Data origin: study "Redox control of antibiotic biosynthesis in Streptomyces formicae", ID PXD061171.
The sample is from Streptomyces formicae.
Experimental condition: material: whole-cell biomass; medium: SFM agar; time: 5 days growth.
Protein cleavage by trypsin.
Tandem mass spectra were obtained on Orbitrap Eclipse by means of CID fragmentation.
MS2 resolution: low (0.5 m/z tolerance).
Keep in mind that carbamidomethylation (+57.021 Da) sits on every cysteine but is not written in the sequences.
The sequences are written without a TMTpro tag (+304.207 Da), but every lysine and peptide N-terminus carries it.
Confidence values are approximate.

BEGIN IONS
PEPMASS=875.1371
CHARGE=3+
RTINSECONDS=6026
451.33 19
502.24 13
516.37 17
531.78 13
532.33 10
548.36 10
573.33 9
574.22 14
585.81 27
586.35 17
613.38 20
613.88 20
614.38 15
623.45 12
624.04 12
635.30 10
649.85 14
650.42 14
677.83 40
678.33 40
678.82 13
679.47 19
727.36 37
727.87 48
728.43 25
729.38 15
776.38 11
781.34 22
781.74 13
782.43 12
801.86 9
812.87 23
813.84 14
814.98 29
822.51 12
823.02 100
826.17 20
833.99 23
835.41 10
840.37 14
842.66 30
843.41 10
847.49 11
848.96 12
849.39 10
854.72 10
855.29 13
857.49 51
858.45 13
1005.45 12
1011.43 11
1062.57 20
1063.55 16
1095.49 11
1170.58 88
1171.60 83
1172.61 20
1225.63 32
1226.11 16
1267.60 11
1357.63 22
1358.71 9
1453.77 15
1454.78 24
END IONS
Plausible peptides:
- EFSLPALYEVPADGNLTDIVR (90%)
PTMs: only the fixed ones
Molecular formula: C113[13C]7H188N26[15N]2O37
Monoisotopic mass: 2622.3866 Da
Precursor error: +1.1 ppm
From protein: Acyl-CoA synthetase (KY5_2116, A0A291Q6R7)
Organism: Streptomyces formicae
Neutral mass: 2622.389 Da
Residues whose order the peaks leave open: F2-L7, P11-T17, D18-R21
Peaks accounted for:
ion	m/z
y11	1170.58
b10++	727.87
b9++	677.83
b8	1225.63
y11++	585.81
b4 or y14++	781.34
b7	1062.57
b7 isotope	1063.55
b10	1453.77
y4	502.24
y20++	1095.49
y12++	635.30